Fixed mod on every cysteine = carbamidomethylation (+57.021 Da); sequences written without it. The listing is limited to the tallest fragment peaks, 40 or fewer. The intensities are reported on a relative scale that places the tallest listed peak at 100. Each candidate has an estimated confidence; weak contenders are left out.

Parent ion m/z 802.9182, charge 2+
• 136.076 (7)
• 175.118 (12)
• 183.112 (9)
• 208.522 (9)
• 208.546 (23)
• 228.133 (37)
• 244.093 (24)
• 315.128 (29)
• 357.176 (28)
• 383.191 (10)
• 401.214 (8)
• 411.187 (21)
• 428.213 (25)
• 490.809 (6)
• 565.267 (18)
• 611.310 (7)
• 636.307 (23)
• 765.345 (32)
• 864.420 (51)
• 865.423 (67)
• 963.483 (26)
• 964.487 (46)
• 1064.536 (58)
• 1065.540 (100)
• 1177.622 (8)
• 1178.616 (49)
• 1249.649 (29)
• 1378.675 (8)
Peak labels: 175.118: y1+ +R, 565.267: y5+, 636.307: y6+ +A, 765.345: y7+ +E, 864.420: y8+ +V, 963.483: y9+ +V, 1064.536: y10+ +T, 1177.622: y11+ +L, 228.133: b2+ +LN, 357.176: b3+ +E, 428.213: b4+ +A, 411.187: b4-NH3+, 244.093: NE internal, 315.128: NEA internal
Best match: LNEALTVVEAGGFER (prob. 0.99)
Formula: C70H113N19O24
Precursor mass error: +0.8 ppm
Backbone bonds with an ion: 10 of 14
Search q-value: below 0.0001
From protein: AAA ATPase forming ring-shaped complexes (arc, A0A9R0NZF4)
Residues: 109-123
Species: Amycolatopsis mediterranei
Precursor neutral mass: 1603.822 Da
Residues the ladder does not order: L1-N2, G11-E14

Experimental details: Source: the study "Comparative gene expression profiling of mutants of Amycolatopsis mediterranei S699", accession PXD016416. The sample under study is from Amycolatopsis mediterranei S699. The sample: material: cells. Proteins were digested with trypsin. MS/MS acquired on Q Exactive.